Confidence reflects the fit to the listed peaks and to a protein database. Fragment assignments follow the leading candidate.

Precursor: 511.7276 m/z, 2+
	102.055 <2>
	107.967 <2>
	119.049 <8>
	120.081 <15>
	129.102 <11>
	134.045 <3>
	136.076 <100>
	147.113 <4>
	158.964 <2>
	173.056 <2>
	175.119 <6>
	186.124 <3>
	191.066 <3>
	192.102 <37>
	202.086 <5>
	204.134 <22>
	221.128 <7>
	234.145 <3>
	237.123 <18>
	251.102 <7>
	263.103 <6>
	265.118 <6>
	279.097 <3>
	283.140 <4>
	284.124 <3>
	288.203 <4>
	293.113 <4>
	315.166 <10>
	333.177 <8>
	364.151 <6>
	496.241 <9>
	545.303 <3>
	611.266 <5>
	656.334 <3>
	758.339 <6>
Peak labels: [(147.113, "y(1)"), (204.134, "y(2)"), (333.177, "y(3)"), (496.241, "y(4)"), (611.266, "y(5)"), (758.339, "y(6)"), (265.118, "b(2)"), (129.102, "y(1)-H2O"), (186.124, "y(2)-H2O"), (315.166, "y(3)-H2O"), (237.123, "a(2)"), (251.102, "int. DY-CO"), (263.103, "int. FD"), (279.097, "int. DY"), (293.113, "int. YQ[+0.9840]"), (364.151, "int. TFD"), (120.081, "immonium F"), (136.076, "immonium Y")]
Peptide: YTFDYQ[+0.9840]GK
Probability: 99%
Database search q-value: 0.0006; Measured neutral mass: 1021.441 Da; Residues whose order the peaks leave open: Y1-T2

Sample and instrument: The biological material was derived from Rattus norvegicus. The sample: method: nanoLC-MS/MS, data-dependent acquisition, label-free. The peptides result from digestion with trypsin.